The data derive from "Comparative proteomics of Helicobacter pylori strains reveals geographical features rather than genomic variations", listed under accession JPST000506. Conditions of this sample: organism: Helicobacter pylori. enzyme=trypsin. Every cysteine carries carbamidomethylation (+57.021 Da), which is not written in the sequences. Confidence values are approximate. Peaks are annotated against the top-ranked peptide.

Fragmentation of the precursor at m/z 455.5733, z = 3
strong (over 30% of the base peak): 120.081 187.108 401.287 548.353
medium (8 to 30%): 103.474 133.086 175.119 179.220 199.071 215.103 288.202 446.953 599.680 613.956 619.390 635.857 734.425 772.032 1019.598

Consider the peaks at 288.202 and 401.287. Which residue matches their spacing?
The separation is 113.085, consistent with leucine or isoleucine (L/I) at residue mass 113.084.

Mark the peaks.
y1 +R at 175.119; y2 +L at 288.202; y3 +L at 401.287; y4 +F at 548.353; y5 +A at 619.390; y6 +D at 734.425; b2 +DV at 215.103; a2 at 187.108; immonium F at 120.081

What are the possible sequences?
#1 DVESISDAFLLR, probability 99%

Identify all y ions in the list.
y1, y2, y3, y4, y5 and y6.

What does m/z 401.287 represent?
The signal at m/z 401.287 corresponds to y3, namely the last 3 residues (LLR), charge 1+.

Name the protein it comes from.
Uncharacterized MscS family protein HP_0415 (HP_0415, O25170, Helicobacter pylori), residues 148 to 159.